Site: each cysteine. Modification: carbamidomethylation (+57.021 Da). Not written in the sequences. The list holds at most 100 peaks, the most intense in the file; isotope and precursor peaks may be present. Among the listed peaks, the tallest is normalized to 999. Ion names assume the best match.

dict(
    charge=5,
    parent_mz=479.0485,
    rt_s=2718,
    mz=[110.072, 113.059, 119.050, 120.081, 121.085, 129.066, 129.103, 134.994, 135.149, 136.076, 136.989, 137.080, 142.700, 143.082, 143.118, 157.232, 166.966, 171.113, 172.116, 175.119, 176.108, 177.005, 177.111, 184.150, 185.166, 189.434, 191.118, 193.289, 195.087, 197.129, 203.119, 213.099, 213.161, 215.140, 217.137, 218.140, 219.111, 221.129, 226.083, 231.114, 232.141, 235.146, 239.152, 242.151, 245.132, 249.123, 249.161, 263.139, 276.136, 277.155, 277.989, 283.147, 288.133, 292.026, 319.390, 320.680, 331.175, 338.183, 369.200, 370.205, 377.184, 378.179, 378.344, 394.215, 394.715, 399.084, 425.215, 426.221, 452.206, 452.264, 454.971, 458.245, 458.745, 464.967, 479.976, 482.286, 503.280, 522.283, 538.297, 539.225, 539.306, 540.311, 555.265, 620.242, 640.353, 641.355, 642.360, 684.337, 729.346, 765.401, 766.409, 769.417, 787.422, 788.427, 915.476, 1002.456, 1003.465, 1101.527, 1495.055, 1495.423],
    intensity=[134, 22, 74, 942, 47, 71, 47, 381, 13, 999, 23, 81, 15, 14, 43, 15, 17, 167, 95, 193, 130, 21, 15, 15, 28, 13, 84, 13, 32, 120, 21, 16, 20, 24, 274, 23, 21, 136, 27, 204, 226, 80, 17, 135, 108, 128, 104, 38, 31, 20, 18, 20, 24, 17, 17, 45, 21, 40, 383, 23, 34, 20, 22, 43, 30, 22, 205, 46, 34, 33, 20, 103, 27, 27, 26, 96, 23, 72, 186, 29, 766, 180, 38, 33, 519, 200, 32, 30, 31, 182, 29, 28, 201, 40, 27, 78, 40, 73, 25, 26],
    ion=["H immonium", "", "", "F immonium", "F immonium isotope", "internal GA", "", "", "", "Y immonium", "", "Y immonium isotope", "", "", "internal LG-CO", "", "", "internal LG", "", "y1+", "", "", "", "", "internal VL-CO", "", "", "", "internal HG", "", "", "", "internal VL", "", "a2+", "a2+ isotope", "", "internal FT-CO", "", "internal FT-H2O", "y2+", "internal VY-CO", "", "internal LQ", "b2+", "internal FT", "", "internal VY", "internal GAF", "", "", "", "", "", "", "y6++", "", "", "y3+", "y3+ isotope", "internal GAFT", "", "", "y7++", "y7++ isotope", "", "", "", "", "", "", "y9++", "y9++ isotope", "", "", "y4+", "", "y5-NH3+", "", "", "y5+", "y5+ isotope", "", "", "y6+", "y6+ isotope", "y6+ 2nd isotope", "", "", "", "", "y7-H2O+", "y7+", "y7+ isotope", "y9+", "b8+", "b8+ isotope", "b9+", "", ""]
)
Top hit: MLQKEENEVYVLGAFTGLHGR
P(correct): 0.99
Formula: C106H167N29O32S
Calculated monoisotopic mass: 2390.2053 Da
Precursor error: +0.4 ppm
From protein: Pantetheine hydrolase VNN2 (VNN2, O95498)
Protein positions: 373-393
Protein's organism: Homo sapiens
Measured neutral mass: 2390.206 Da
Order taken from the database: M1-L2, Q3-E8, Y10-L12, G13-A14

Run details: This sample is of Homo sapiens origin. The proteins had been digested by trypsin. Fragment ions were generated by HCD.